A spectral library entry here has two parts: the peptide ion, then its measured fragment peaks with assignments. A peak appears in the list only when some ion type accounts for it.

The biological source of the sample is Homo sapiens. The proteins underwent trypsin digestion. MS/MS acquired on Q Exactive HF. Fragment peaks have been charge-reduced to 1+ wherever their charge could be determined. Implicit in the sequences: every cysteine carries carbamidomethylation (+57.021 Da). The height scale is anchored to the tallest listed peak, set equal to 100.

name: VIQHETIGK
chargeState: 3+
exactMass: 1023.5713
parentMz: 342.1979
mass: [101.071,102.055,110.072,129.102,130.086,143.118,147.113,171.113,185.165,186.124,187.108,187.144,197.128,204.134,213.160,215.139,239.114,242.150,249.098,266.125,267.109,317.218,350.145,368.156,379.209,395.167,397.711,418.266,481.241,529.299,547.309,666.357,684.367,794.415,795.396,812.426,925.509]
abundance: [4.6,2.9,24.4,49.7,27.1,5.6,31.1,2.8,62.6,15.9,5.3,3.7,4.0,50.0,6.8,2.0,2.8,14.3,22.8,3.5,8.9,9.3,5.5,7.6,4.9,3.6,61.3,19.9,2.7,9.5,23.7,8.0,100.0,1.7,75.0,12.1,20.9]
ion: ["Q immonium","E immonium","H immonium","y1-H2O","y1-NH3","int IG-CO","y1","int IG","a2","y2-H2O","y2-NH3","int TI-CO","int TI-H2O","y2","b2","int TI","int HE-CO","int IQ","int HE-H2O","int QH","int HE","y3","int HET-H2O","int HET","int IQH","int QHE","y7-H2O(2+)","y4","int HETI","y5-H2O","y5","y6-H2O","y6","y7-H2O","y7-NH3","y7","y8"]
Reliability: almost certain

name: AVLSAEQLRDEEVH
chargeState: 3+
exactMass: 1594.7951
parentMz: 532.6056
mass: [101.071,102.055,110.072,112.087,143.118,156.077,159.076,171.113,173.128,201.123,237.134,255.145,284.196,513.231,577.775,647.803,1225.580,1312.612,1407.685,1425.696]
abundance: [2.4,3.2,21.9,3.4,71.5,76.6,2.8,36.0,6.3,7.9,2.8,100.0,2.9,3.1,4.2,4.5,20.1,53.7,9.7,58.1]
ion: ["Q immonium","E immonium","H immonium","R-NH3 immonium","a2","y1","int SA","b2","int LS-CO","int LS","y2-H2O","y2","b3","y4","y9(2+)","y11-H2O(2+)","y10","y11","y12-H2O","y12"]
Reliability: almost certain

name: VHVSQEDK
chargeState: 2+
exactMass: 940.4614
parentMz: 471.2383
mass: [101.071,102.055,110.072,129.102,130.086,147.113,209.140,216.098,237.134,244.129,258.108,262.140,297.156,315.168,336.203,345.140,373.135,373.171,391.182,423.234,444.209,452.224,460.168,462.233,501.231,502.214,519.240,588.262,606.273,680.337,687.330,705.341,795.361,824.389,842.399,941.468]
abundance: [4.0,1.6,26.9,17.1,9.4,13.6,27.0,4.9,88.9,2.0,1.6,22.5,1.9,1.9,18.6,1.5,3.0,7.8,5.6,1.8,2.1,2.0,1.5,1.5,1.4,2.7,2.2,2.0,44.9,2.4,3.2,86.1,1.8,3.6,100.0,25.8]
ion: ["Q immonium","E immonium","H immonium","y1-H2O","y1-NH3","y1","a2","int SQ","b2","y2-H2O","int QE","y2","int VSQ-H2O","int VSQ","b3","int SQE","int QED","y3-H2O","y3","b4","int VSQE","int HVSQ","int SQED","p-H2O(2+)","y4-H2O","y4-NH3","y4","y5-H2O","y5","b6","y6-H2O","y6","b7","y7-H2O","y7","p"]
Reliability: almost certain